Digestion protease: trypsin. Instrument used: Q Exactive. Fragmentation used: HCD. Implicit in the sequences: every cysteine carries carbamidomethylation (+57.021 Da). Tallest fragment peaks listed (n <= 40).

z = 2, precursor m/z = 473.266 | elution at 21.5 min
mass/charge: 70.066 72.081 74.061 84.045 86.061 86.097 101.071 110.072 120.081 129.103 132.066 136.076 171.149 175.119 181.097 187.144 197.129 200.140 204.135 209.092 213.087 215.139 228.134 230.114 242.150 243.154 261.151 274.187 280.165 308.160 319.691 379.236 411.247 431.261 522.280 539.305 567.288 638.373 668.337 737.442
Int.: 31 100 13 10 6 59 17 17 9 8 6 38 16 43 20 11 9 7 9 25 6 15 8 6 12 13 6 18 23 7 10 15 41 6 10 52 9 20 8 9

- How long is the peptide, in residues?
  Length: 8 residues.

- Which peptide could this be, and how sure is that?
  (-17.03)-QPVVQHVR
Match probability: 0.99
Competing matches: none

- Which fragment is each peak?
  {"immonium P": 70.066, "immonium V": 72.081, "a1": 84.045, "immonium Q": 101.071, "immonium H": 110.072, "y1": 175.119, "a2": 181.097, "int PV": 197.129, "int VQ-CO": 200.140, "b2": 209.092, "int VQ": 228.134, "y2": 274.187, "a3": 280.165, "b3": 308.160, "y5++": 319.691, "y3": 411.247, "y4-NH3": 522.280, "y4": 539.305, "y5": 638.373, "y6": 737.442}

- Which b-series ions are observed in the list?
  b2 and b3.

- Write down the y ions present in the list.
  y1, y2, y3, y4, y5 and y6.

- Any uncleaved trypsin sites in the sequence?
  Zero missed sites.

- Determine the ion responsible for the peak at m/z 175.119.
  The peak at m/z 175.119 is the ion y1, which here means the last residue (R), charge 1+.